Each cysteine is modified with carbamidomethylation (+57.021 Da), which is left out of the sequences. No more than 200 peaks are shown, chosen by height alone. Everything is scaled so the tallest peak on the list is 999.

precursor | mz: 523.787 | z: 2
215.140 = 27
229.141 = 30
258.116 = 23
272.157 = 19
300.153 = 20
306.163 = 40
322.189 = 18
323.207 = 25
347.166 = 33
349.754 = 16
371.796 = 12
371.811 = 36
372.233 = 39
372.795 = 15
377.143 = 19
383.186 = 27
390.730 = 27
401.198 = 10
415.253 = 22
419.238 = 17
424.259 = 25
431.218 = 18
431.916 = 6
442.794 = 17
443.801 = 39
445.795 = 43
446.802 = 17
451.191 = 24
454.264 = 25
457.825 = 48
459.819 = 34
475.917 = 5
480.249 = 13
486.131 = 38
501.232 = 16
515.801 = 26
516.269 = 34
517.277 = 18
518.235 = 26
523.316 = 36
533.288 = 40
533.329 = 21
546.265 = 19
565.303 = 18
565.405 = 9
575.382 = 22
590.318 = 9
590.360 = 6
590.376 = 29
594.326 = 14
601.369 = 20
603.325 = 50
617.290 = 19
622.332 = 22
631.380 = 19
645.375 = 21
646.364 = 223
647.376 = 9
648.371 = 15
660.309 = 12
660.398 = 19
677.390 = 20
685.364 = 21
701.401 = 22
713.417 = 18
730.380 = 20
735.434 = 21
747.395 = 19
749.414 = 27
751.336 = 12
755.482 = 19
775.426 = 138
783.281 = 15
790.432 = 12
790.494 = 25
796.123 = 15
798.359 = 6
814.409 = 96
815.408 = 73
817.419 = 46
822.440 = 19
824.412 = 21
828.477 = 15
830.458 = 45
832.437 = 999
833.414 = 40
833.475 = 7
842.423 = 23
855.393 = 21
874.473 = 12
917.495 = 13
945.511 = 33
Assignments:
215.140	b2
272.157	b3
306.163	y2
383.186	b4-18
401.198	b4
419.238	y3
516.269	y4-17
517.277	y4-17+i
533.288	y4
646.364	y5
775.426	y6
814.409	y7-18
815.408	y7-18+i
832.437	y7
945.511	y8
Proposed peptides:
  TIGELNLMR | 0.99
Modifications: none | Formula: C44H79N13O14S | Calculated mass: 1045.5590 Da | Backbone bonds with an ion: 7 of 8 | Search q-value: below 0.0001 | Protein match: CBS domain protein (BruAb1_2130, Q57AA8) | Position in protein: 153-161 | Organism: Brucella abortus | Residues whose order the peaks leave open: M8-R9

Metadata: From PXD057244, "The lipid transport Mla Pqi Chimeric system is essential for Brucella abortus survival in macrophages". The sample is from Brucella abortus. Recorded for this sample: material: cell lysate; extract: Strep-tag affinity pull-down of MpcA (MagStrep XT beads). The proteins underwent trypsin digestion. Analysis was carried out on timsTOF Pro.